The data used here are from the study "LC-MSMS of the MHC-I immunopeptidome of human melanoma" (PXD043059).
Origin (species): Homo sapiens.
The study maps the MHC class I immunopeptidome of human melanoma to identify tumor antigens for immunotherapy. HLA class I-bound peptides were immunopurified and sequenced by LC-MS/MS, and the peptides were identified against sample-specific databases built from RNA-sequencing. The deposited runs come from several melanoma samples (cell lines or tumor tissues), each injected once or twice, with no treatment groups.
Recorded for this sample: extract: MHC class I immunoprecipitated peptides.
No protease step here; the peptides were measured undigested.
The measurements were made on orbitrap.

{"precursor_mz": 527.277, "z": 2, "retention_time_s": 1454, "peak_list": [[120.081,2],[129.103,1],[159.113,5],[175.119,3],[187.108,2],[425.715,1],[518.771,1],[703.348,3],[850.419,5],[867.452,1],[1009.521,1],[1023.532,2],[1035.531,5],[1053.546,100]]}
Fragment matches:
120.081,immonium F
159.113,a2
175.119,y1
187.108,b2
425.715,y7-NH3++
518.771,p-NH3++
703.348,y6-NH3
850.419,y7-NH3
867.452,y7
1053.546,p
Proposed peptide: SVFSNRTSR
Match probability: 0.90
Modified residues: none | Chemical formula: C43H72N16O15 | Monoisotopic mass: 1052.5363 Da | Explained intensity: 93% | Bonds covered: 2 of 8 | From protein: Acyl-coenzyme A thioesterase 11 (ACOT11, Q8WXI4) | Protein's organism: Homo sapiens | Observed mass: 1052.539 Da